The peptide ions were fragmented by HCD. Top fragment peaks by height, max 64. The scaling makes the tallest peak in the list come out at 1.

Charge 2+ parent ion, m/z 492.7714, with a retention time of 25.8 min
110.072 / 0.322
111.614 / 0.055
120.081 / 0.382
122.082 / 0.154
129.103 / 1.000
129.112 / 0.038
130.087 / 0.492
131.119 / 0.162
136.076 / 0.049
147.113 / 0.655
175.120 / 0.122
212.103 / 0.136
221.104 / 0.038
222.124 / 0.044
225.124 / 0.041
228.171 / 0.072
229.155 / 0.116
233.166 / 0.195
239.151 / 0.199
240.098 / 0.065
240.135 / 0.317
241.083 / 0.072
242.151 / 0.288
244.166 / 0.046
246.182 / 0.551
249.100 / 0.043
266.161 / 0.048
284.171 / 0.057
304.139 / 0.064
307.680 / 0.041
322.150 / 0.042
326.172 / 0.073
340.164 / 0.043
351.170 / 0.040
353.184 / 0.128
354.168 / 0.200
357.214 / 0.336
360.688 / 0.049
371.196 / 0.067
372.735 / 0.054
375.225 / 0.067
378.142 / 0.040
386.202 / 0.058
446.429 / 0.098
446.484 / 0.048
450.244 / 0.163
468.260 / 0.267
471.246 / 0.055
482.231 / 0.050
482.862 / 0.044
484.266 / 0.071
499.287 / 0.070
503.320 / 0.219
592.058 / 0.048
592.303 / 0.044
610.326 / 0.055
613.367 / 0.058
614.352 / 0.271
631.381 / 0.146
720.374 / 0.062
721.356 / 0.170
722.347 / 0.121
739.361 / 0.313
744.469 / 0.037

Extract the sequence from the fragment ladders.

Precursor: m/z 492.7714; charge: 2+; neutral mass: 983.528 Da.

The y ions, taken from the C-terminus, build up from water plus a proton (19.018):
y1 147.113: +128.095 = K
y2 246.182: +99.069 = V
y3 375.225: +129.043 = E
y4 503.320: +128.095 = K
y5 631.381: +128.061 = Q
y6 744.469: +113.088 = L/I
Last y -> MH+ (whole peptide): 240.07 = an unassigned stretch

For the b series, read from the N-terminus and start from a proton (1.007):
b 241.083: +240.076 = an unassigned stretch
b 354.168: +113.085 = L/I
b 482.231: +128.063 = Q
b 610.326: +128.095 = K
b 739.361: +129.035 = E
Delta mass, final b ion to full peptide (MH+ minus water): 227.16 = a gap that may be K + V (this step gives no order)

Result: {240.076}LQKEVK, incomplete where a mass is shown. Any L could be I.

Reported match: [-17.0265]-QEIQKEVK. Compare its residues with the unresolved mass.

- [-17.0265]-QE: calculated 240.075, observed 240.076
Whole peptide: calculated 983.529 Da, measured 983.528.

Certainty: confident
Labelled peaks:
147.11 → y1
246.18 → y2
375.23 → y3
503.32 → y4
631.38 → y5
744.47 → y6
372.74 → y6++
241.08 → b2
354.17 → b3
482.23 → b4
610.33 → b5
739.36 → b6
129.10 → y1-H2O
130.09 → y1-NH3
228.17 → y2-H2O
229.16 → y2-NH3
357.21 → y3-H2O
613.37 → y5-H2O
614.35 → y5-NH3
307.68 → y5-NH3++
592.30 → b5-H2O
721.36 → b6-H2O
722.35 → b6-NH3
326.17 → a3
484.27 → parent-NH3++
242.15 → internal-IQ
353.18 → internal-EIQ-H2O
371.20 → internal-EIQ
386.20 → internal-QKE
499.29 → internal-EIQK